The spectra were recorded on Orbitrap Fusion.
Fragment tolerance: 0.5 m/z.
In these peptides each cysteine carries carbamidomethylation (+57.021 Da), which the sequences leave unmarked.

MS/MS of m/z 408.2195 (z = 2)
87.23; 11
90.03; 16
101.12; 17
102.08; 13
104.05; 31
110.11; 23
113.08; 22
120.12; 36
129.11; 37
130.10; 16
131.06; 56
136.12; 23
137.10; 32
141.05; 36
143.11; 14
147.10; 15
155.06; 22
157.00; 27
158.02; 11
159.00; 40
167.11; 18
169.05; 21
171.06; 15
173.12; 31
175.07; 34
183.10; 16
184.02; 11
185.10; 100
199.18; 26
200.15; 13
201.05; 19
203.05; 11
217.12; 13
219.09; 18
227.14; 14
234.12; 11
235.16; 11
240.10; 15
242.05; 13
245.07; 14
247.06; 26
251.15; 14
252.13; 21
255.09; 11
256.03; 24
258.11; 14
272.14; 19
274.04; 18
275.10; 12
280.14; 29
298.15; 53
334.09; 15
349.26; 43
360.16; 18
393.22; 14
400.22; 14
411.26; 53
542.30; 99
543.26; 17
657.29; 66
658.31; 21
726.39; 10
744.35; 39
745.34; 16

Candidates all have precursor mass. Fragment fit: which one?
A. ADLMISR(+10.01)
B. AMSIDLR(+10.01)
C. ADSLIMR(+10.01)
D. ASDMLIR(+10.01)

D.

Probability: 99%
Annotated peaks: Imm-M 104.05, a2 131.06, b2-H2O 141.05, b2 159.00, y1-H2O 167.11, y1 185.10, b3-H2O 256.03, b3 274.04, y2-H2O 280.14, y2 298.15, y3-H2O 393.22, y3 411.26, y4 542.30, y4 isotope 543.26, y5 657.29, y5 isotope 658.31, y6 744.35, y6 isotope 745.34